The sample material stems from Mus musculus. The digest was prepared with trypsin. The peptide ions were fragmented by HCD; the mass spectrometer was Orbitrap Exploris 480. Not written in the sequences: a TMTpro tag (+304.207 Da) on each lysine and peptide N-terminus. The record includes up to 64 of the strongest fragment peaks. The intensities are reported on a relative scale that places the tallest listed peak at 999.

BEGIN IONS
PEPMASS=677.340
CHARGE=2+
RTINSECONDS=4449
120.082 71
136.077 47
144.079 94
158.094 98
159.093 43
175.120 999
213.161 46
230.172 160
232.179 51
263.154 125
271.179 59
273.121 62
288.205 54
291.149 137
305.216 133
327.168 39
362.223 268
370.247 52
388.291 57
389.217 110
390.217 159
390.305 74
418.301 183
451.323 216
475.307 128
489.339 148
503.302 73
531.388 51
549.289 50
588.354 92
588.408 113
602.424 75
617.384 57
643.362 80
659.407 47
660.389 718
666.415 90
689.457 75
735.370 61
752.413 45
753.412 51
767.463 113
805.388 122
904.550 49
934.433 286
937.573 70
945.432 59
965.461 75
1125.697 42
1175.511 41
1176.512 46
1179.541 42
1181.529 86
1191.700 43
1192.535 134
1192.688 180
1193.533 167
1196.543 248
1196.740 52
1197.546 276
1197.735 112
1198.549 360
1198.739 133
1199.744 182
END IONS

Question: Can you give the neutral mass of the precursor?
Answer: Multiplying (m/z − 1.00728) by 2 gives a neutral mass of 1352.665 Da.

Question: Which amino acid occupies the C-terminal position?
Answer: Arginine (R)

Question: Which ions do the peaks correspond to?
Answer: 175.120 -> y1 +R, 389.217 -> y3 +VD, 805.388 -> y6 +WTE, 934.433 -> y7 +E, 549.289 -> b2 +DE, 735.370 -> b3 +W, 965.461 -> b5 +TE, 158.094 -> y1-17, 273.121 -> y2-17, 159.093 -> imm. W, 305.216 -> whole tag

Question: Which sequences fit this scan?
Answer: DEWTEVDR - 98%